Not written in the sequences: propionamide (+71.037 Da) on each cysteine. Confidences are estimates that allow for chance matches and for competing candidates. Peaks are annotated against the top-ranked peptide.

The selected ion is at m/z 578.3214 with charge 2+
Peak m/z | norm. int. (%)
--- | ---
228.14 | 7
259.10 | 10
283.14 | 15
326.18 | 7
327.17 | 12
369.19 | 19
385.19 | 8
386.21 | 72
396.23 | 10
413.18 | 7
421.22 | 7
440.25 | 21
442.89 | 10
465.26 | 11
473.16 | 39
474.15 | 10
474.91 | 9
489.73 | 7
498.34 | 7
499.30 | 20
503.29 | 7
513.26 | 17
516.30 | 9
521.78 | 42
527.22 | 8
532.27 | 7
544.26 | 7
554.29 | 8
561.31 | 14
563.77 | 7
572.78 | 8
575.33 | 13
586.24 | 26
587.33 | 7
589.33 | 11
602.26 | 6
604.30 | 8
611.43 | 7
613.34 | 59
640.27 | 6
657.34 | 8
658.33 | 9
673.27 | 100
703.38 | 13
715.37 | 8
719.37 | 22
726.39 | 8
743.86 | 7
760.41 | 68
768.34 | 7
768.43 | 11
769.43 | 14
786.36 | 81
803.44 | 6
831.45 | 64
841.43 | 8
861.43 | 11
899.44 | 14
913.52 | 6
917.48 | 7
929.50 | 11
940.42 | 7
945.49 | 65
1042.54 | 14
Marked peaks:
386.21 → y3 +PNR
499.30 → y4 +I
613.34 → y5 +N
760.41 → y6 +F
831.45 → y7 +A
945.49 → y8 +N
1042.54 → y9 +P
521.78 → y9²⁺
396.23 → b4
657.34 → b6 +FN
369.19 → y3-NH3
513.26 → y9-NH3²⁺
Match: LPNAFNIPNR (prob. 99%)
PTMs: none; Precursor error: +7.4 ppm; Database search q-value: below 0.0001; Peptide ends: one end was not made by the enzyme

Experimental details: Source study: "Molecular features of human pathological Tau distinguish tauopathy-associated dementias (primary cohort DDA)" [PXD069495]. Biological source: Homo sapiens. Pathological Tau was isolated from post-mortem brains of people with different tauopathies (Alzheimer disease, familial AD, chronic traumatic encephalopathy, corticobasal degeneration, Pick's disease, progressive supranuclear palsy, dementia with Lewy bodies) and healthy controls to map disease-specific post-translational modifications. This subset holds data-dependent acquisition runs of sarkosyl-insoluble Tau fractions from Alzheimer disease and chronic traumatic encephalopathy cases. The sample: material: cerebral cortex; clinical group: Alzheimer disease; extract: sarkosyl-insoluble fraction. Enzyme: trypsin. Data were collected on timsTOF Pro.